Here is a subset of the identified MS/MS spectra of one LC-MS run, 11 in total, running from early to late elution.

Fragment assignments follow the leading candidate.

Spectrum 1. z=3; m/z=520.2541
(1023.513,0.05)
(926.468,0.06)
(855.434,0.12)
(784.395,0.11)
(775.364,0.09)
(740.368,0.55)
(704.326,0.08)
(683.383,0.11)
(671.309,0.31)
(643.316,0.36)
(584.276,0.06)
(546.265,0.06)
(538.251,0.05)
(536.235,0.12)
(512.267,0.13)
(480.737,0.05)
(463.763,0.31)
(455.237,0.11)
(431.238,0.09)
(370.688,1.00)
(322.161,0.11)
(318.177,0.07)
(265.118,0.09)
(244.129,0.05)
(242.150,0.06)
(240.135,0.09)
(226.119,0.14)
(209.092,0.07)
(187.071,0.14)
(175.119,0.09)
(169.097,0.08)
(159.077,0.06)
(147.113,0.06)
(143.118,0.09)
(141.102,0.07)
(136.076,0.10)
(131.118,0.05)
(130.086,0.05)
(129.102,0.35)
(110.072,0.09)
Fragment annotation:
y1+ +K	147.113
y3+ +GN	318.177
y4+ +H	455.237
y5+ +E	584.276
y6+ +S	671.309
y7+ +I	784.395
y8+ +A	855.434
y9+ +A	926.468
y10+ +P	1023.513
y10++	512.267
b2+ +DK	244.129
b4+ +YE	536.235
b6+ +PA	704.326
b7+ +A	775.364
y1-H2O+	129.102
y1-NH3+	130.086
b2-H2O+	226.119
internal-PAA	240.135
imm H	110.072
imm Y	136.076
Possible identities:
1) DKYEPAAISEHGNK, firm

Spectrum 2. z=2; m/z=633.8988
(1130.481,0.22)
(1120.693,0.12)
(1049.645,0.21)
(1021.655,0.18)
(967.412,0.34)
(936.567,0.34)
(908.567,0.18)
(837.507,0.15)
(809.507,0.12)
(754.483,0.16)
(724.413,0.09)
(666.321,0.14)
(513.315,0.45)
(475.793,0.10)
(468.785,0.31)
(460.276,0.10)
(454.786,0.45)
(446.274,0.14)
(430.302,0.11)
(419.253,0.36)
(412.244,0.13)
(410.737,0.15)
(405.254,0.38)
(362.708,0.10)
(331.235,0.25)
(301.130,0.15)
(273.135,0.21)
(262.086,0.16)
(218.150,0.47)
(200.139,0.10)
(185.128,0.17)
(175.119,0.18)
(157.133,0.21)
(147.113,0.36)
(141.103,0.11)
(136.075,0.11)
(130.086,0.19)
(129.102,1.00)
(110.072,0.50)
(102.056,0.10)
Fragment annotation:
y1+ +K	147.113
y2+ +A	218.150
y3+ +I	331.235
y4+ +V	430.302
y7+ +PNI	754.483
b4+	513.315
b6+ +PN	724.413
b6++	362.708
b7+ +I	837.507
b7++	419.253
b8+ +V	936.567
b8++	468.785
b9+ +I	1049.645
b10+ +A	1120.693
y1-H2O+	129.102
y1-NH3+	130.086
y2-H2O+	200.139
b7-NH3++	410.737
b8-NH3++	460.276
a8+	908.567
a9+	1021.655
internal-IA-CO	157.133
internal-IA	185.128
Possible identities:
1) LRKDPNIVIAK, firm

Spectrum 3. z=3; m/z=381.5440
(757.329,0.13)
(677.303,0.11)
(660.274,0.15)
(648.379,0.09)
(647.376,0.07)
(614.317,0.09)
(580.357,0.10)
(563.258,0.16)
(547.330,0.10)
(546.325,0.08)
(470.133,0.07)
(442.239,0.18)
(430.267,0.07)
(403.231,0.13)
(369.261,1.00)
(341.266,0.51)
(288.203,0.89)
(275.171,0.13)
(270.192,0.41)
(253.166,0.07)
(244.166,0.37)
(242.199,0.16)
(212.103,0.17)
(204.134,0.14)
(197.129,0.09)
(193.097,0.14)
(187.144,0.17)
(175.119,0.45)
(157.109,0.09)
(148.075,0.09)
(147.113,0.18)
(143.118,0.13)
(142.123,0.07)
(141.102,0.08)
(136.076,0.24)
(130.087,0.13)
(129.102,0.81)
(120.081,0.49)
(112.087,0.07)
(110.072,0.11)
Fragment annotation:
y1+ +R	175.119
y2+ +I	288.203
y3+ +D	403.231
y4+ +C[Carbamidomethyl]	563.258
y5+ +N	677.303
b2+ +RL	270.192
b3+ +V	369.261
b5+ +PN	580.357
y1-H2O+	157.109
y5-NH3+	660.274
y6-NH3+	757.329
b2-NH3+	253.166
a2+	242.199
a3+	341.266
internal-VP	197.129
internal-PN	212.103
imm R-NH3	112.087
Possible identities:
1) RLVPNC[Carbamidomethyl]DIR, good

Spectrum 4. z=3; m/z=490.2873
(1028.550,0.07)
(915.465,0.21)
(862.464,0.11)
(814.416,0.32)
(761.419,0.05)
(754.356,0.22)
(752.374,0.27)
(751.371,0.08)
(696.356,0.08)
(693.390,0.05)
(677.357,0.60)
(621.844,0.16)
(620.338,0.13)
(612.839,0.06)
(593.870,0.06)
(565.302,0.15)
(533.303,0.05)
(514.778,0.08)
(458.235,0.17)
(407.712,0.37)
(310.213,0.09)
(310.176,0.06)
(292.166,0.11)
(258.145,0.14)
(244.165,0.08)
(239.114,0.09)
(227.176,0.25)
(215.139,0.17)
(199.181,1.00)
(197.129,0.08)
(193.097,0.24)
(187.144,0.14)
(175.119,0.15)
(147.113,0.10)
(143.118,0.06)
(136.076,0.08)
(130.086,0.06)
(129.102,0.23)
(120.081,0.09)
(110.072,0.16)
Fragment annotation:
y1+ +R	175.119
y5+	533.303
y6+ +S	620.338
y7+ +G	677.357
y8+ +H	814.416
y8++	407.712
y9+ +T	915.465
y9++	458.235
y10+ +L	1028.550
y10++	514.778
y11++ +T	565.302
y12++ +L	621.844
b2+ +LI	227.176
y12-H2O++	612.839
a2+	199.181
internal-LT-CO	187.144
internal-LT-H2O	197.129
internal-LT	215.139
internal-TH	239.114
internal-SAV	258.145
imm H	110.072
Possible identities:
1) LILTLTHGSAVSTR, firm

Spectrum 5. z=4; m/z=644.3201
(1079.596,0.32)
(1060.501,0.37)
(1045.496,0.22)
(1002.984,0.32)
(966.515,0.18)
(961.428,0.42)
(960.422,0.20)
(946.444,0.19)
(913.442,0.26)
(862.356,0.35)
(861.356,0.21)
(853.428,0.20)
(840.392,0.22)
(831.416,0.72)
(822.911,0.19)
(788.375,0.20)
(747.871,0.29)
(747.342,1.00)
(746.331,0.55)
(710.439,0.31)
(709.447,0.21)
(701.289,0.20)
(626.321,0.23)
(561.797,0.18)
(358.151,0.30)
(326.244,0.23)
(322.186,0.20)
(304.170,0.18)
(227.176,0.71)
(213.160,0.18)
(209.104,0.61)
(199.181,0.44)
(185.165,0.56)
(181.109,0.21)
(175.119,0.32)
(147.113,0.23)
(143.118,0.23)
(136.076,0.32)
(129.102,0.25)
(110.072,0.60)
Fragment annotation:
y1+ +R	175.119
y9++	561.797
y10++ +E	626.321
y14++	831.416
y16++ +DD	946.444
y17++ +L	1002.984
b2+ +IV	213.160
b8+	913.442
y14-NH3++	822.911
a2+	185.165
internal-YGH	358.151
imm H	110.072
imm Y	136.076
Possible identities:
1) IVYGHLDDPANQEVERGETYLR, good
Probable co-eluting peptide: HALIIYDDLSK/2 at m/z 644.35, with y1+ 147.113, b2+ 209.104, b3+ 322.186, y7+ 853.428, y8+ 966.515, y9+ 1079.596

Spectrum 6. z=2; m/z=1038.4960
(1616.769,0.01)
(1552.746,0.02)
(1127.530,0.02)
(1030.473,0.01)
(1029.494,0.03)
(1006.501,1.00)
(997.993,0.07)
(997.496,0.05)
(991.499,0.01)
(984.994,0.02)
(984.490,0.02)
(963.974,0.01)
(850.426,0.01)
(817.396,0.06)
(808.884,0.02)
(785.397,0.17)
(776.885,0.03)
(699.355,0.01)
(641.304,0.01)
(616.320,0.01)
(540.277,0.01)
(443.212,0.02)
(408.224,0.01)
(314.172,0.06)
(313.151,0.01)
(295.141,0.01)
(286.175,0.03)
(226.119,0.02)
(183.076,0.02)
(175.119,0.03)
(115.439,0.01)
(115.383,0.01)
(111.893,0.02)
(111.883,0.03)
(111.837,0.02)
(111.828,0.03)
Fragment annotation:
y1+ +R	175.119
y13++	817.396
b3+ +[Acetyl]-SAL	314.172
b4+ +E	443.212
b5+ +P	540.277
y5-NH3+	616.320
y13-NH3+	1616.769
y13-CH4SO++	785.397
y13-NH3++	808.884
b2-H2O+	183.076
b8-H2O+	850.426
a3+	286.175
precursor-CH4SO++	1006.501
precursor-H2O++	1029.494
Possible identities:
1) [Acetyl]-SALEPQSINWQM[Oxidation]TSNRR, good

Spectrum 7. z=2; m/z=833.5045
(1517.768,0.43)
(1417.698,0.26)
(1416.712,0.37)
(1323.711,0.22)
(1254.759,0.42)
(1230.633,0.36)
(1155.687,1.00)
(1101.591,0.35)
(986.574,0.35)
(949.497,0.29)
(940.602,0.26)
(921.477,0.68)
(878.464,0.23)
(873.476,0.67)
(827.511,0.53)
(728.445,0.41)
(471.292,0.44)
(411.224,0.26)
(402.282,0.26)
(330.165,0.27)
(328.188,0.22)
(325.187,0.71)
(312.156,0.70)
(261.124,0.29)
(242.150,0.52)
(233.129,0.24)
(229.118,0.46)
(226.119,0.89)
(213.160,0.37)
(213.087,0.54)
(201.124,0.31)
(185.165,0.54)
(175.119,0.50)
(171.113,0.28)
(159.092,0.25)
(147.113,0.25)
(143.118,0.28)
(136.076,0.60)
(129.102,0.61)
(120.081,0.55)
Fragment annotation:
y1+ +R	175.119
y7+	728.445
y8+ +V	827.511
y9+ +I	940.602
y11+ +SQ	1155.687
y12+ +V	1254.759
b2+ +AV	171.113
a2+	143.118
Possible identities:
1) AVIQVSQIVAQGLIAR, good

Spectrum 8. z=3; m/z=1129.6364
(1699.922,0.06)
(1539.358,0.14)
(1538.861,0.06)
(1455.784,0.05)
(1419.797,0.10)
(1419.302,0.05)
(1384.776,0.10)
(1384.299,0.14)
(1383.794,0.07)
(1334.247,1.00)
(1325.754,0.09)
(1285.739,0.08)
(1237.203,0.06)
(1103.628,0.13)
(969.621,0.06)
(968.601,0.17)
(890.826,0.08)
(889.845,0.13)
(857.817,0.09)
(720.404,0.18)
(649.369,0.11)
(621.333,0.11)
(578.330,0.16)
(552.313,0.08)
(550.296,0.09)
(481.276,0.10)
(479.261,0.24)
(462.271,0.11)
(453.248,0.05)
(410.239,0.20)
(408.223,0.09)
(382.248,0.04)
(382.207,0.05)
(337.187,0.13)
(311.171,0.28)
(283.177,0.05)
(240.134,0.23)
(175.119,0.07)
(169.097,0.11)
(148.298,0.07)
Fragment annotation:
y1+ +R	175.119
y8+	968.601
y21++	1103.628
y24++ +PAV	1237.203
y25++ +P	1285.739
y26++ +P	1334.247
y27++ +V	1383.794
y28++ +A	1419.302
y31++ +PAA	1538.861
b3+ +AAP	240.134
b4+ +A	311.171
b5+ +P	408.223
b6+ +A	479.261
b7+ +A	550.296
b8+ +A	621.333
b9+ +V	720.404
y26-NH3++	1325.754
a4+	283.177
internal-AP	169.097
internal-APAP	337.187
internal-PAAAV	410.239
internal-PPPAV	462.271
y27++ iso1	1384.299
y28++ iso1	1419.797
y31++ iso1	1539.358
Possible identities:
1) AAPAPAAAVPPPAVPGVAPVPTGVFTDIPISNIRR, good

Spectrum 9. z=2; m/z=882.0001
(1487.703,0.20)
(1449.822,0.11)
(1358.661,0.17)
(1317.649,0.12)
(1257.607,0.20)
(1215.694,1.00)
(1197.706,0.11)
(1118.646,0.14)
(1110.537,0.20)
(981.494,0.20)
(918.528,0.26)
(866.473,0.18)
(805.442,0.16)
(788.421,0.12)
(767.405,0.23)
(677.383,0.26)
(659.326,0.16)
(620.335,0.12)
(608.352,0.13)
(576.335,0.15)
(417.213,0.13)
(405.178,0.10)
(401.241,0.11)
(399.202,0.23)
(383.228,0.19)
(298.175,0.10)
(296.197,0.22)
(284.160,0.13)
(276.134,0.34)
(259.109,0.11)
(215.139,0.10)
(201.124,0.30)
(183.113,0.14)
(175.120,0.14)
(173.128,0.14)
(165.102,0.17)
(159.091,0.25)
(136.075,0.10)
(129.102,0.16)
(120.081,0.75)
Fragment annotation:
y6+	576.335
y7+ +T	677.383
y8+ +Q	805.442
y9+ +L	918.528
y11+ +SI	1118.646
y12+ +P	1215.694
y12++	608.352
b2+ +VT	201.124
b4+ +LS	401.241
y1-H2O+	129.102
y8-NH3+	788.421
b2-H2O+	183.113
b3-H2O+	296.197
b4-H2O+	383.228
a2+	173.128
internal-TL	215.139
internal-PSI	298.175
imm F	120.081
Possible identities:
1) VTLSFPSILQTGTGTLK, firm
Probable co-eluting peptide: FQETFEDVFSASSLR/2 at m/z 881.91, with y1+ 175.120, b2+ 276.134, b3+ 405.178, y6+ 620.335, y7+ 767.405, y8+ 866.473, y10+ 1110.537, y11+ 1257.607, y12+ 1358.661, y13+ 1487.703

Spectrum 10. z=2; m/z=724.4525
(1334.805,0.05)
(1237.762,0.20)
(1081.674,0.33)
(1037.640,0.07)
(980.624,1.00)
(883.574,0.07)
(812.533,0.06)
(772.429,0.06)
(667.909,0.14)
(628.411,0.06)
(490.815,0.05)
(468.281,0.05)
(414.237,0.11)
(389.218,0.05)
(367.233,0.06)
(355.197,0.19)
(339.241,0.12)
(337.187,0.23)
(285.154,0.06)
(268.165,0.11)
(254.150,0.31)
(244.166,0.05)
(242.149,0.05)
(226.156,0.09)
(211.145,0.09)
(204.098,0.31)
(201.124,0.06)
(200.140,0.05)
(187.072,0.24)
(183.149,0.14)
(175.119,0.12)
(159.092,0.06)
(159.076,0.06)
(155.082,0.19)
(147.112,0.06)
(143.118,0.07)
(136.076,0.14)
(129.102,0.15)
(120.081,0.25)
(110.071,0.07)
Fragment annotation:
y1+ +R	175.119
y5+	628.411
y7+ +AL	812.533
y8+ +A	883.574
y9+ +P	980.624
y9++	490.815
y10+ +T	1081.674
y12+ +GV	1237.762
y13+ +P	1334.805
y13++	667.909
b2+ +IP	211.145
b3+ +G	268.165
b4+ +V	367.233
b5+ +T	468.281
a2+	183.149
a4+	339.241
internal-PG	155.082
internal-VT	201.124
internal-PGV	254.150
internal-PGVT	355.197
Possible identities:
1) IPGVTPAALINLLR, firm

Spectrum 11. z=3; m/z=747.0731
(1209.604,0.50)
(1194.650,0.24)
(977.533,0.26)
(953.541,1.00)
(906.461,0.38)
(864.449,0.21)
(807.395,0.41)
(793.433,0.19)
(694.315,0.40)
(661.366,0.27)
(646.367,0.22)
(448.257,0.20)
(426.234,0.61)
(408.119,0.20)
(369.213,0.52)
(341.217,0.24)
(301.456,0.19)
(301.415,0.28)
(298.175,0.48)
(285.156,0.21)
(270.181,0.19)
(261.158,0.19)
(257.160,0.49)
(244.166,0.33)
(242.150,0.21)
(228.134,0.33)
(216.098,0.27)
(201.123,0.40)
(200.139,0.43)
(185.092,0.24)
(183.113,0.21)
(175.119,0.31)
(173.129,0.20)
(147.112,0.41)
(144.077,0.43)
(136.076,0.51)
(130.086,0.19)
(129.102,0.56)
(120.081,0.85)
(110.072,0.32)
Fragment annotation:
y1+ +K	147.112
y2+ +P	244.166
b6+	694.315
b7+ +I	807.395
b8+ +V	906.461
y1-H2O+	129.102
y1-NH3+	130.086
imm H	110.072
Possible identities:
1) HDQVVDIVLEDLAAVHQIPK, good

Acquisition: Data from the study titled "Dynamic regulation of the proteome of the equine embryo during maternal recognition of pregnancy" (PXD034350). Biological source: Equus caballus. The study examines how the proteome and transcriptome of the equine embryo change during maternal recognition of pregnancy. Embryos were collected by uterine flushing from mares on days 10 to 13 after ovulation, and proteins were compared mainly between small (≤5 mm) and large (≥7 mm) embryos. The sample: material: embryo (conceptus). The peptides come from proteins digested with trypsin. The measurements used Q Exactive HF as the mass spectrometer and HCD for fragmentation.